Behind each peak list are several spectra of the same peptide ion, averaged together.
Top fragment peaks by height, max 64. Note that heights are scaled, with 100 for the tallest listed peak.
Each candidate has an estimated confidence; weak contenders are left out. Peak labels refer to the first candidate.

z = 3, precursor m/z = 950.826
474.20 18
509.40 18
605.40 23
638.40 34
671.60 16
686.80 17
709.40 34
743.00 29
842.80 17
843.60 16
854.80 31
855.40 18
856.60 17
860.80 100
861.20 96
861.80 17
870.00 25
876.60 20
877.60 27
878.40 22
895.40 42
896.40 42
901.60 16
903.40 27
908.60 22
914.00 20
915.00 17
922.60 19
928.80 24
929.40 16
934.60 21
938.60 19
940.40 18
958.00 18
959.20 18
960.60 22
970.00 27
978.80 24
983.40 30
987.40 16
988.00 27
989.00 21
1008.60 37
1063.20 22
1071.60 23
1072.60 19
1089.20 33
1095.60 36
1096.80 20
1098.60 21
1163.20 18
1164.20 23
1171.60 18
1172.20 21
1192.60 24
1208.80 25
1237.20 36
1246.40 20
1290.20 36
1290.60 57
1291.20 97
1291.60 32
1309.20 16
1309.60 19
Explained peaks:
- y4, 509.40
- y5, 638.40
- y6, 709.40
- y25(3+), 860.80
- b9, 876.60
- y8, 895.40
- b20(2+), 978.80
- y19(2+), 988.00
- y9, 1008.60
- b22(2+), 1071.60
- y10, 1095.60
- b24(2+), 1171.60
- y11, 1208.80
- y25(2+), 1290.60
- b26(2+), 1309.20
Candidates: {"GTIPGSIHIPVGNVGQDLSLDAAEFQSK": "probable, 90%"}
PTMs: none
Elemental formula: C125H200N34O42
Calculated mass: 2849.4559 Da
Share of listed intensity explained: 29%
Bond coverage: 10 of 27
Order not shown by the fragments: G1-I3, P4-I9, P10-D17, D21-A22, F25-Q26, S27-K28

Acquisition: The material is from Danio rerio. Fragmentation type: CID. Low-resolution MS/MS; allow 0.5 m/z on fragment masses.